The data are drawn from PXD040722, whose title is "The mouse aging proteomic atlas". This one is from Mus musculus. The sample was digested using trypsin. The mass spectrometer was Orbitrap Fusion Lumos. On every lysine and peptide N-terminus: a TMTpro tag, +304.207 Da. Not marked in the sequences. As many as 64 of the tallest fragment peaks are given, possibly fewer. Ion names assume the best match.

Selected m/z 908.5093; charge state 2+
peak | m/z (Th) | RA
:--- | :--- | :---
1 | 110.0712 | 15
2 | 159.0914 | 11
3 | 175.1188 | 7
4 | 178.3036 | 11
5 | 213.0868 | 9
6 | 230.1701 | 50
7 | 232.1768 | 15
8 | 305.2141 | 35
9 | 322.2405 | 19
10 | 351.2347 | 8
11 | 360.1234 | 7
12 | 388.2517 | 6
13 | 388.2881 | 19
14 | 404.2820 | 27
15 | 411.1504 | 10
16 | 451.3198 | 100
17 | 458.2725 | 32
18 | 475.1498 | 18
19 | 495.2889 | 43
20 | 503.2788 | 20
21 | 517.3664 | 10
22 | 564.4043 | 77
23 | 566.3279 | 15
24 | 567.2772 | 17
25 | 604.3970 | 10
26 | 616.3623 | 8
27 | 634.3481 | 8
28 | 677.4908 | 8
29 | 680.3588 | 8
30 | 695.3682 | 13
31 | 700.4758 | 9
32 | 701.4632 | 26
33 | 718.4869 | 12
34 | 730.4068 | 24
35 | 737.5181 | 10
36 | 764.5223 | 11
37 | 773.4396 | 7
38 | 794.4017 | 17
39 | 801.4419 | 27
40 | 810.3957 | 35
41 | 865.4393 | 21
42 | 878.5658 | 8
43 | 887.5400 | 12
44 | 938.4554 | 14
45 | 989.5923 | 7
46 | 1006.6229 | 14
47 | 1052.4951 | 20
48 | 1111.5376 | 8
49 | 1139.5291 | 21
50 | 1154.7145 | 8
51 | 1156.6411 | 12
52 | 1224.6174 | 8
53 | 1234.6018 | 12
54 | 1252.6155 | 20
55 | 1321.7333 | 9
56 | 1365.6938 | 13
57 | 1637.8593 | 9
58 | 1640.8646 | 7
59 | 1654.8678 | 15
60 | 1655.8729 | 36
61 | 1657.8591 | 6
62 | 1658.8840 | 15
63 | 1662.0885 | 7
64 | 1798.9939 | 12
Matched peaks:
Imm-W 159.0914
cleaved tag 305.2141
y1 451.3198
b1 495.2889
y2 564.4043
b2 566.3279
y3 677.4908
b3 695.3682
y4 764.5223
b4 810.3957
y5 878.5658
b5 938.4554
y6-NH3 989.5923
y6 1006.6229
b6 1052.4951
a7 1111.5376
b7 1139.5291
a8 1224.6174
b8-H2O 1234.6018
b8 1252.6155
y9 1321.7333
b9 1365.6938
Sequence: W(+3.99)AEDQNSLLK
Match probability: 90%
Precursor error: +0.9 ppm | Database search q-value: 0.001 | Source protein: E3 SUMO-protein ligase RanBP2 (Ranbp2, Q9ERU9) | Protein positions: 803-812 | Species: Mus musculus | Precursor neutral mass: 1815.004 Da | Residues whose order the peaks leave open: none